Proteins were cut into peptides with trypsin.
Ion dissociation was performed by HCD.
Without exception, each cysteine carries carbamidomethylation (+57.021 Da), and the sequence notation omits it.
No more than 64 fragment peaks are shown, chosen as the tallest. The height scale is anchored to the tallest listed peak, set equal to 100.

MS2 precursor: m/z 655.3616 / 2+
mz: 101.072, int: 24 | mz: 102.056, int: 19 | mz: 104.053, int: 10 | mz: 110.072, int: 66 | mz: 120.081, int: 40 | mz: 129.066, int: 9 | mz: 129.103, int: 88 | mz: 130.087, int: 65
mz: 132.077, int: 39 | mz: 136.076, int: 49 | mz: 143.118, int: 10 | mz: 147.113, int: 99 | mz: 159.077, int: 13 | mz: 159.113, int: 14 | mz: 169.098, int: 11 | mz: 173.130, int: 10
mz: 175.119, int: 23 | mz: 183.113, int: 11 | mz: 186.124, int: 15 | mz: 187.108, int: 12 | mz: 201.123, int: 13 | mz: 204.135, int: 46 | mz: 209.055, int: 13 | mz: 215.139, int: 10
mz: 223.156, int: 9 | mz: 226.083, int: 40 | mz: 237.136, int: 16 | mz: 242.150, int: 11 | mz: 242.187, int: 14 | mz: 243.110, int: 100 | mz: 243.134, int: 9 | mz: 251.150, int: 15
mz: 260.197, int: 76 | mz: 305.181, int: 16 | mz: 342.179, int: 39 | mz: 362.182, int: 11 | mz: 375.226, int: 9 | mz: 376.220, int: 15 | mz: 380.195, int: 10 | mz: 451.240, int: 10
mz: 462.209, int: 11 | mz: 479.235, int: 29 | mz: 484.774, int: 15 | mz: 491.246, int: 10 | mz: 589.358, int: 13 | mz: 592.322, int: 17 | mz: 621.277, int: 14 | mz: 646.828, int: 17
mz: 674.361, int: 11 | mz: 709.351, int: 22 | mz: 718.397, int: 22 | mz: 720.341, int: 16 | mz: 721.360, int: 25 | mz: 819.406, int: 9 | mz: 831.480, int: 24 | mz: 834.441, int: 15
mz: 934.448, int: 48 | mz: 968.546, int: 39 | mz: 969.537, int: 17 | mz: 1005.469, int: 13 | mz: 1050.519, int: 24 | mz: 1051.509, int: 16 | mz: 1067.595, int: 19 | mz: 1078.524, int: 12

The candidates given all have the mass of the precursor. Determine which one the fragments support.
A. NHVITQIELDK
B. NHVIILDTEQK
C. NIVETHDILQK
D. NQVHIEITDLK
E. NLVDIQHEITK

Candidate D. Matches (b and y ions) = 2 for A, 1 for B, 1 for C, 16 for D and 1 for E.

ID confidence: 99%
Fragment annotation:
* 101.072 = Imm-Q
* 102.056 = Imm-E
* 110.072 = Imm-H
* 129.103 = y1-H2O
* 130.087 = y1-NH3
* 147.113 = y1
* 215.139 = internal IT
* 223.156 = internal HI-CO
* 226.083 = b2-NH3
* 237.136 = internal VH
* 242.187 = y2-H2O
* 243.110 = b2
* 243.134 = internal IE
* 251.150 = internal HI
* 260.197 = y2
* 342.179 = b3
* 362.182 = internal HIE-H2O
* 375.226 = y3
* 380.195 = internal HIE
* 451.240 = a4
* 462.209 = b4-NH3
* 479.235 = b4
* 484.774 = y8^2+
* 589.358 = y5
* 592.322 = b5
* 718.397 = y6
* 721.360 = b6
* 831.480 = y7
* 834.441 = b7
* 968.546 = y8
* 1050.519 = b9
* 1067.595 = y9